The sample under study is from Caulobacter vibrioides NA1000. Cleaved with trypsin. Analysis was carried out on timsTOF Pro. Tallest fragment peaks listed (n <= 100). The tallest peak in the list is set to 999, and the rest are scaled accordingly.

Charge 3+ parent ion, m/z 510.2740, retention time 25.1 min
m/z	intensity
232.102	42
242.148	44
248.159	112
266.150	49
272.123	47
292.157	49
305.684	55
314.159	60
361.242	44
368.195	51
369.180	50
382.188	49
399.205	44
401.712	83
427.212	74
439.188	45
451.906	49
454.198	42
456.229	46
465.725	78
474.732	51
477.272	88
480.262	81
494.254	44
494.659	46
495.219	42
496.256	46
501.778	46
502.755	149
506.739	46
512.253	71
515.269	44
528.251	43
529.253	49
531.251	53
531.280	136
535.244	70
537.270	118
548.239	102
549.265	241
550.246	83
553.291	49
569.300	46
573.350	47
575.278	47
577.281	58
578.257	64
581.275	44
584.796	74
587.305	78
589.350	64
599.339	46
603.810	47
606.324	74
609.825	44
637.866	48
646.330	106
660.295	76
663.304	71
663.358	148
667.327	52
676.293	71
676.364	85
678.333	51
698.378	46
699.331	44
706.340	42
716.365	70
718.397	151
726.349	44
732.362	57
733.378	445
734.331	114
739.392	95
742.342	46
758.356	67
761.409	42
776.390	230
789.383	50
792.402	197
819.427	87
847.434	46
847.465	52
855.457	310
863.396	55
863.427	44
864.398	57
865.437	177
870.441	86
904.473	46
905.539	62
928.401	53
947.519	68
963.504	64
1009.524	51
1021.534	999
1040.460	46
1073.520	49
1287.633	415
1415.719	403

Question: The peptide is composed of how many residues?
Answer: Peptide length = 13 residues.

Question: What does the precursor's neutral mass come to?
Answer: The calculation (m/z − 1.00728) × 3 returns 1527.800 Da.

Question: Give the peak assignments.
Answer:
248.159 → y2 +TK
361.242 → y3 +L
589.350 → y5 +LD
718.397 → y6 +E
855.457 → y7 +H
1073.520 → y9 +AM(+15.99)
537.270 → y9++
1287.633 → y11 +DV
1415.719 → y12 +K
584.796 → b10++
1009.524 → y9-CH4SO

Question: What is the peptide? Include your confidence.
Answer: LKDVAM(+15.99)HELDLTK
Confidence in the match: firm, 99%
Lower-ranked matches: nothing close